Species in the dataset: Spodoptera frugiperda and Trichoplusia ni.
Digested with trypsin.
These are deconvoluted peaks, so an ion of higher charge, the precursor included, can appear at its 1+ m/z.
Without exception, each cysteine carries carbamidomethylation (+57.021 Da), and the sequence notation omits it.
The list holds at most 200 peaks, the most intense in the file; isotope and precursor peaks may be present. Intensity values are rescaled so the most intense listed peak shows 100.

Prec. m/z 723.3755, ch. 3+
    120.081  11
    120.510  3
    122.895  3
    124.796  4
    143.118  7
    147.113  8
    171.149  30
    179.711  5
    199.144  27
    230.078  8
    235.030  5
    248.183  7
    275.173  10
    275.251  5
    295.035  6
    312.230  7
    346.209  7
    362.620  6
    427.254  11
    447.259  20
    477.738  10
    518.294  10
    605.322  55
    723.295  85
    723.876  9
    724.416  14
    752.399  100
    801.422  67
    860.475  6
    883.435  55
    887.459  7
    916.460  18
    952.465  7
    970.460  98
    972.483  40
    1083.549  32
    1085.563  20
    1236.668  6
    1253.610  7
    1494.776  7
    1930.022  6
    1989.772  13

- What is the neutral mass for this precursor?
  That works out to 2167.105 Da: (m/z − 1.00728) × 3.

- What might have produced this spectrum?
  VVLDLGCGTGILSMFSATAGAK
Conf.: 99%

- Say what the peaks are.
  120.081 (imm. F), 147.113 (y(1)), 171.149 (a(2)), 199.144 (b(2)), 275.173 (y(3)), 312.230 (b(3)), 346.209 (y(4)), 427.254 (b(4)), 447.259 (y(5)), 518.294 (y(6)), 605.322 (y(7)), 752.399 (y(8)), 883.435 (y(9)), 952.465 (y(10)-H2O), 970.460 (y(10)), 972.483 (b(10)), 1083.549 (y(11)), 1085.563 (b(11))

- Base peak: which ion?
  m/z 752.399: y(8), the last 8 residues (FSATAGAK), charge 1+.